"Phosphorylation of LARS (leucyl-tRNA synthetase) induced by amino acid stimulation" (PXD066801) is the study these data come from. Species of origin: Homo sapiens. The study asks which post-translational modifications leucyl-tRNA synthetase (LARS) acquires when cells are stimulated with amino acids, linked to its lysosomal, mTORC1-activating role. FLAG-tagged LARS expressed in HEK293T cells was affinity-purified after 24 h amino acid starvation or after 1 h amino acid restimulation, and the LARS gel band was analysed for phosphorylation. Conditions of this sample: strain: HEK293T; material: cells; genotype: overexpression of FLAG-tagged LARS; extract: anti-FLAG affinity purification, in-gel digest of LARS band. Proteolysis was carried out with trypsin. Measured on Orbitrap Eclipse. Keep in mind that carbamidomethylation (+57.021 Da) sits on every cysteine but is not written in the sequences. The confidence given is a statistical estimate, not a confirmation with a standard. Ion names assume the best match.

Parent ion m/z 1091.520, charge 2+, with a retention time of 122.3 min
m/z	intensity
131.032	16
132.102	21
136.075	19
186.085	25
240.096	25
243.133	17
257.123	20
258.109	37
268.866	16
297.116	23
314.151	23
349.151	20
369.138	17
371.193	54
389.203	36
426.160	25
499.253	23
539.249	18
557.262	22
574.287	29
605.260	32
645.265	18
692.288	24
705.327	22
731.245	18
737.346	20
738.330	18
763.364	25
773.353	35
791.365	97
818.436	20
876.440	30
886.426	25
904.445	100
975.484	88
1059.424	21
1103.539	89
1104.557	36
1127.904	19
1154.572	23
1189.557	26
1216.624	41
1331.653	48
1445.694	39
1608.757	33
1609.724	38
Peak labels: 132.10 y1, 136.08 immonium Y, 186.09 int. GQ, 240.10 int. QE-H2O, 243.13 y2-H2O, 257.12 int. QQ, 258.11 int. QE, 349.15 int. YGQ, 371.19 y3-H2O, 389.20 y3, 499.25 y4-H2O, 557.26 y5-NH3, 574.29 y5, 605.26 b5, 692.29 b6, 737.35 y6, 763.36 a7, 773.35 b7-H2O, 791.37 b7, 886.43 b8-H2O, 904.45 b8, 975.48 b9, 1103.54 b10, 1189.56 y10-H2O, 1216.62 b11, 1331.65 b12, 1445.69 b13, 1608.76 b14
Hits:
- KSEMESVLAQLDNYGQQEL, probability 99%
Formula: C92H148N24O35S; Monoisotopic mass: 2181.0260 Da; Backbone bonds with an ion: 12 of 18; Protein: Glycine--tRNA ligase (GARS1, P41250); Residues: 236-254; Measured neutral mass: 2181.025 Da; Order not fixed by the main ion series: K1-E5, G15-Q16, Q17-E18